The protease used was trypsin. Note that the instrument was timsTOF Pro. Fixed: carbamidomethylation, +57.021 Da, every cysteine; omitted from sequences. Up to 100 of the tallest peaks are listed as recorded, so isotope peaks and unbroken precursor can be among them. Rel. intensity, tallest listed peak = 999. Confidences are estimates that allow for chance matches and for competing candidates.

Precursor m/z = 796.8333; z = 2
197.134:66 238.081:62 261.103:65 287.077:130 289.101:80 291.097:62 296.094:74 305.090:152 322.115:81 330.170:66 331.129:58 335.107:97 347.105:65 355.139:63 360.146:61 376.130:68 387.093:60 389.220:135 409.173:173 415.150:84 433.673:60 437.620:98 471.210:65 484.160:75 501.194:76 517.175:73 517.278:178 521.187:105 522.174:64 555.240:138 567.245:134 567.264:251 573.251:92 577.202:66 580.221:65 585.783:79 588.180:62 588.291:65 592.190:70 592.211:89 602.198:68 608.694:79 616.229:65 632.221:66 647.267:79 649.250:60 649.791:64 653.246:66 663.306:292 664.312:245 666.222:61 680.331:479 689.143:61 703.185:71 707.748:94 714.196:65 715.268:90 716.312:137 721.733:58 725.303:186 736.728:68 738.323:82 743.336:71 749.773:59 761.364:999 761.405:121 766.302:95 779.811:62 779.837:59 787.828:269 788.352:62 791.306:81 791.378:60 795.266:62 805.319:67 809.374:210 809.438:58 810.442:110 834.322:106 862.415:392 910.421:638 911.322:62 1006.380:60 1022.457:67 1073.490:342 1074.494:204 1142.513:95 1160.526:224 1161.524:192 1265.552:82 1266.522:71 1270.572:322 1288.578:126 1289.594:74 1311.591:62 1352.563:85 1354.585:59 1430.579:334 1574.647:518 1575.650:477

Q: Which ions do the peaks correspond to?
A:
- y3 +VDR, 389.220
- y4 +Q, 517.278
- y5 +Y, 680.331
- y6 +E, 809.374
- y7 +T, 910.421
- y8 +Y, 1073.490
- y9 +S, 1160.526
- y10 +Q, 1288.578
- b3 +GSC, 305.090
- y5-NH3, 663.306
- y6-H2O, 791.378
- y9-H2O, 1142.513
- y10-H2O, 1270.572
- y11-H2O, 1430.579
- b3-H2O, 287.077
- b6-NH3, 666.222
- p-H2O++, 787.828
- SCQ internal, 376.130
- y5-NH3 isotope, 664.312
- y8 isotope, 1074.494
- y9 isotope, 1161.524

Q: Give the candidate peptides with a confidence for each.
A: GSCQSYTEYQVDR
Certainty: 99%

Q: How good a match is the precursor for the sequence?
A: The m/z calculates to 796.8359, so the error is -3.3 ppm.

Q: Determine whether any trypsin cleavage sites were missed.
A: No, none.

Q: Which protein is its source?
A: Fibrinogen alpha chain (fga, A0A8C9XMM1, Sander lucioperca), residues 177 to 189.

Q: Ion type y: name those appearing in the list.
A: y3, y4, y5, y6, y7, y8, y9 and y10.